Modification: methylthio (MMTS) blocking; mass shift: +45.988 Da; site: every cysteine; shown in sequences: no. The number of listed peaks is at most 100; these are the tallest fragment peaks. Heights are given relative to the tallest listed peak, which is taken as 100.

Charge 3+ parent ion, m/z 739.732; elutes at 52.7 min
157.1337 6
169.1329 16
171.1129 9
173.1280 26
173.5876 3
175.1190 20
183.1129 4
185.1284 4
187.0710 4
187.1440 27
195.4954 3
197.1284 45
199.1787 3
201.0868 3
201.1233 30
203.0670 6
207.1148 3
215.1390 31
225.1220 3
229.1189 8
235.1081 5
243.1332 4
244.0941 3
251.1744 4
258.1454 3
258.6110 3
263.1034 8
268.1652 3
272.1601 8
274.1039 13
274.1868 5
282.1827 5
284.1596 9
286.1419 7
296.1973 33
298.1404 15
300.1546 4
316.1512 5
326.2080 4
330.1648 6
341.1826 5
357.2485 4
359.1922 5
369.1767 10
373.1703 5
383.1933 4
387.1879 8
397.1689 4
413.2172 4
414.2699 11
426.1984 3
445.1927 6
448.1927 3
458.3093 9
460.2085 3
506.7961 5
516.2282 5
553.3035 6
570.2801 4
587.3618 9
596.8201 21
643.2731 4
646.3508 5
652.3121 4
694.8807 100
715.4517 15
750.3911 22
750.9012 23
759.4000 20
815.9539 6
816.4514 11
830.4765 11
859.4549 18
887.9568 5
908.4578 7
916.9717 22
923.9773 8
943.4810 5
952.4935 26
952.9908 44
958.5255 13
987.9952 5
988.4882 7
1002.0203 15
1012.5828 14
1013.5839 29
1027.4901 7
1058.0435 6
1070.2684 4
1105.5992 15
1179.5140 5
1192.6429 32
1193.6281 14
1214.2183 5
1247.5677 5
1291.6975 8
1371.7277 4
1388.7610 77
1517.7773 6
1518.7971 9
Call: LTVADSLEPVSFQDKEAIVR - 0.99
Chemical formula: C98H161N25O33
Monoisotopic mass: 2216.1689 Da
Intensity explained: 74%
Backbone bonds with an ion: 16 of 19
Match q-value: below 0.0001
Neutral mass: 2216.174 Da
Order not shown by the fragments: L1-T2, K15-E16, A17-I18
Ions assigned: 175.1190: y1, 274.1868: y2, 458.3093: y4, 715.4517: y6, 830.4765: y7, 958.5255: y8, 1105.5992: y9, 553.3035: y9 2+, 1192.6429: y10, 596.8201: y10 2+, 1291.6975: y11, 646.3508: y11 2+, 1388.7610: y12, 694.8807: y12 2+, 1517.7773: y13, 759.4000: y13 2+, 815.9539: y14 2+, 859.4549: y15 2+, 916.9717: y16 2+, 952.4935: y17 2+, 1002.0203: y18 2+, 215.1390: b2, 1371.7277: y12-NH3, 750.3911: y13-H2O 2+, 943.4810: y17-H2O 2+, 197.1284: b2-H2O, 296.1973: b3-H2O, 187.1440: a2, 157.1337: internal AI-CO, 171.1129: internal VA, 173.1280: internal TV-CO, 183.1129: internal TV-H2O, 185.1284: internal AI, 187.0710: internal AD, 201.0868: internal EA, 201.1233: internal TV, 203.0670: internal DS, 207.1148: internal SF-CO, 225.1220: internal LE-H2O, 235.1081: internal SF, 243.1332: internal LE, 244.0941: internal QD, 258.1454: internal KE, 272.1601: internal TVA, 274.1039: internal ADS, 284.1596: internal PVS, 286.1419: internal VAD, 298.1404: internal DSL-H2O, 316.1512: internal DSL, 330.1648: internal SLE, 373.1703: internal DKE, 387.1879: internal TVAD, 445.1927: internal DSLE, 816.4514: y14 2+ 13C, 952.9908: y17 2+ 13C

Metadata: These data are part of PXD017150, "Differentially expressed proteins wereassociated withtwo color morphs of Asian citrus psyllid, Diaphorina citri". Sample from Diaphorina citri. Protease for the digest: trypsin. Run on Q Exactive.